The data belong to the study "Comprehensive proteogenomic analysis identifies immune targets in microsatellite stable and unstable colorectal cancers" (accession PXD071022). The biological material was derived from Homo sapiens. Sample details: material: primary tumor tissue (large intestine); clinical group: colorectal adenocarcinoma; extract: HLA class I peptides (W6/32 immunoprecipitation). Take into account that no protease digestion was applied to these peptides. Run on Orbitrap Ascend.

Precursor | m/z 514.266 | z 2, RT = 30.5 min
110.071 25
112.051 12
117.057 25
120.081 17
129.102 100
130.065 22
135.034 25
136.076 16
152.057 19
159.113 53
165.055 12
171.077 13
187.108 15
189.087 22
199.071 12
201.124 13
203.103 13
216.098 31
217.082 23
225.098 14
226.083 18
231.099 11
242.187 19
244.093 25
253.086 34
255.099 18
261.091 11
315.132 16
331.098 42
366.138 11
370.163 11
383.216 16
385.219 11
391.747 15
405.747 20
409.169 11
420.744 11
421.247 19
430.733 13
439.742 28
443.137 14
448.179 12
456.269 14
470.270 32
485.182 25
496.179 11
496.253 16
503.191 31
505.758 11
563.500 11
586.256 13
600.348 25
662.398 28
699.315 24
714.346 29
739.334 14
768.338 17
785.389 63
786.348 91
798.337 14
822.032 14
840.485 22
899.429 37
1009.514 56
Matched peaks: {"110.07": "H immonium", "242.19": "b2", "261.09": "y2-18", "366.14": "y3", "430.73": "b8-18(2+)", "439.74": "b8(2+)", "485.18": "y4-18", "503.19": "y4", "505.76": "parent-17(2+)", "662.40": "b6", "699.32": "y6", "768.34": "y7-18", "786.35": "y7", "899.43": "y8"}
Peptide: KLSPVHSEM
Match confidence: confident, 99%
Modifications: none; Monoisotopic mass: 1026.5168 Da; Cleavages seen: 6 of 8; Protein match: Histone-lysine N-methyltransferase ASH1L (ASH1L, Q9NR48); Protein positions: 177-185; Taxon: Homo sapiens; Observed mass: 1026.517 Da; Residues whose order the peaks leave open: P4-V5, S7-E8